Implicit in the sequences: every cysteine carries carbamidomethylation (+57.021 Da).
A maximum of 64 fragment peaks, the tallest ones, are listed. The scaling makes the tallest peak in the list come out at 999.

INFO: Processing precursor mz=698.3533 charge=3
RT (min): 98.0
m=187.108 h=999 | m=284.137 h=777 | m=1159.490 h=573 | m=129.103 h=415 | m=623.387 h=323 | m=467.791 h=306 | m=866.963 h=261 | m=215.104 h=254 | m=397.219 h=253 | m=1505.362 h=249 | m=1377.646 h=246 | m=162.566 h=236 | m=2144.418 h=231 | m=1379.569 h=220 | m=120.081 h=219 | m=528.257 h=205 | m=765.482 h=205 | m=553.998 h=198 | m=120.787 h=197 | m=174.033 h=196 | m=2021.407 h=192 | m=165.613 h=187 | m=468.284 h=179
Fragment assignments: Imm-F 120.081, a2 187.108, b2 215.104, y2 284.137, y3 397.219, y8++ 467.791, y5 623.387, b10 1159.490
Proposed peptide: DVEFLHGCSNPTIILIHQ
Reliability: 90%
Alternatives: none in contention
Modifications: only the fixed ones; Calculated monoisotopic mass: 2092.0412 Da; Precursor mass error: -1.5 ppm; Share of listed intensity explained: 52%; Species: Trichoplusia ni; Observed mass: 2092.038 Da

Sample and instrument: The sample under study is from Trichoplusia ni. The sample: strain: High Five cells; material: purified recombinant human UBR4/KCMF1/CALM1 complex with copurified insect proteins; extract: HisTrap affinity and size-exclusion purification. The sample was digested using Asp-N. Which instrument and fragmentation? Orbitrap Exploris 480 and HCD.